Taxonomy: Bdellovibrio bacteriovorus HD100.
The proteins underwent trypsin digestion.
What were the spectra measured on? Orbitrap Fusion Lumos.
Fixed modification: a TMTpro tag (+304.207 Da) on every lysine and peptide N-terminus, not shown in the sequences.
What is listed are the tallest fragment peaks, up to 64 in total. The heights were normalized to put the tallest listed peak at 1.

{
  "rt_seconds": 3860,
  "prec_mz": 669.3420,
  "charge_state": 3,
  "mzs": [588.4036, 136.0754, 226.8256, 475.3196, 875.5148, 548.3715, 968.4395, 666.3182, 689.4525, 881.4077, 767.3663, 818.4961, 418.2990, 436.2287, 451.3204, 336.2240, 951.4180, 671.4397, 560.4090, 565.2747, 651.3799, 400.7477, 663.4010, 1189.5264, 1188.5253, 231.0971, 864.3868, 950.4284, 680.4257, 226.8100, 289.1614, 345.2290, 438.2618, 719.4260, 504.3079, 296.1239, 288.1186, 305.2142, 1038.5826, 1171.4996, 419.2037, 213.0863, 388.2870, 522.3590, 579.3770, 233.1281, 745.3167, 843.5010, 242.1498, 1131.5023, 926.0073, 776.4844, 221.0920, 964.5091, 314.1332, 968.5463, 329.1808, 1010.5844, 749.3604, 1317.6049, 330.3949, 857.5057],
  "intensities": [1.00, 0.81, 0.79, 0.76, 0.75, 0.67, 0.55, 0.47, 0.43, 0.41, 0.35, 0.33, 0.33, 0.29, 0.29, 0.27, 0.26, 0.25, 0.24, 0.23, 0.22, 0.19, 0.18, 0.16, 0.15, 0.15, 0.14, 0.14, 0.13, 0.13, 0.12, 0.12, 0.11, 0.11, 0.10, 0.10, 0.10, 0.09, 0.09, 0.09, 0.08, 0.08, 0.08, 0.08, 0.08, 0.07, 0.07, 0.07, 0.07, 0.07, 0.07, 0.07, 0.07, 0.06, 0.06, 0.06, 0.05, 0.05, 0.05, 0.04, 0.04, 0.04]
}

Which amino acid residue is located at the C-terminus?
Arginine (R)

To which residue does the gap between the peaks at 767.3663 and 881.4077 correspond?
The difference is 114.0414, which corresponds to asparagine (N), residue mass 114.0429.

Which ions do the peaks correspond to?
y2 289.1614
y3 436.2287
y4 565.2747
y5 666.3182
y6 767.3663
y7 881.4077
y8 968.4395
y9 1131.5023
y10 1188.5253
b1 418.2990
b2 475.3196
b3 588.4036
b4 689.4525
b5 818.4961
b6 875.5148
b7 1038.5826
y3-NH3 419.2037
y6-H2O 749.3604
y7-NH3 864.3868
y8-H2O 950.4284
y8-NH3 951.4180
y10-NH3 1171.4996
b4-H2O 671.4397
b6-H2O 857.5057
a3 560.4090
a7 1010.5844
internal-TE-H2O 213.0863
internal-GY 221.0920
internal-TE 231.0971
internal-TEG 288.1186
immonium Y 136.0754
cleaved tag 305.2142
y10 iso1 1189.5264

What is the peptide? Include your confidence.
LGITEGYSNTTEFNR
Posterior probability: 0.99
Other candidates: none found

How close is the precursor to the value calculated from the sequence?
The calculated m/z is 669.3432, so the error is -1.8 ppm.

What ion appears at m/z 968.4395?
The ion y8 accounts for m/z 968.4395: the last 8 residues (SNTTEFNR), charge 1+.

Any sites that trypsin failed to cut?
No, none.

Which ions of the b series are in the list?
b1, b2, b3, b4, b5, b6 and b7.